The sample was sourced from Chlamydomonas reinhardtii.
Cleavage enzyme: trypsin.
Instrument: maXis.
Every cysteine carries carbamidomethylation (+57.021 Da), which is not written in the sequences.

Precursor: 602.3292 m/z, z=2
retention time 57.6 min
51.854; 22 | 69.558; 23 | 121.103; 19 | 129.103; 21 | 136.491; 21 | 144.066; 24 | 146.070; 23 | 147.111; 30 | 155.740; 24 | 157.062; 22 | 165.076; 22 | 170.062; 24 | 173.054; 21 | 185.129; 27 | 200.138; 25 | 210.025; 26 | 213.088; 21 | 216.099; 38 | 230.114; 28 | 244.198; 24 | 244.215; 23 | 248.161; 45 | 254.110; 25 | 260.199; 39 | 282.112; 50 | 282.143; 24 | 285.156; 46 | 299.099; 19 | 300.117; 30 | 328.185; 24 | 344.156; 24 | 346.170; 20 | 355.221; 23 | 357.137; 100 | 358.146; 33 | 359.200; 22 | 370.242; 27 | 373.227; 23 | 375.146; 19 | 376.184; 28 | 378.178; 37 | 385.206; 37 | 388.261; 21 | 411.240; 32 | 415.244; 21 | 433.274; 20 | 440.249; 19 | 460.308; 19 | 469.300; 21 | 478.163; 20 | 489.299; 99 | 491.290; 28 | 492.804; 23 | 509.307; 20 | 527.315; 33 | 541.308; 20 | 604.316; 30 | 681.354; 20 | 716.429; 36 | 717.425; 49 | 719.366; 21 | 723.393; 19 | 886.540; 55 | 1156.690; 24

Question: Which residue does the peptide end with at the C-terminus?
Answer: Residue: lysine (K).

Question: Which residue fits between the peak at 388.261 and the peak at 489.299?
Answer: Delta = 101.038; match: threonine (T) (residue mass 101.048).

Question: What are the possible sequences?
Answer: (+42.01)-TSSGLNLTQLK (confidence 99%)

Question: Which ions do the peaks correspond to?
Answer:
  129.10 y1-H2O+
  144.07 b1+
  147.11 y1+
  213.09 b2-H2O+
  260.20 y2+
  285.16 internal GLN
  300.12 b3-H2O+
  357.14 b4-H2O+
  375.15 b4+
  388.26 y3+
  489.30 y4+
  716.43 y6+
  886.54 y8+

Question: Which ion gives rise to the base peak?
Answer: The signal at m/z 357.137 is annotated b4-H2O+: the first 4 residues (TSSG), charge 1+ after loss of water.

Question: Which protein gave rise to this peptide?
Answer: Uncharacterized protein (CHLRE_06g273450v5, A0A2K3DNJ9), residues 2 to 12.

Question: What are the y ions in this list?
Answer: y1, y2, y3, y4, y6 and y8.

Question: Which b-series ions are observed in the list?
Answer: b1 and b4.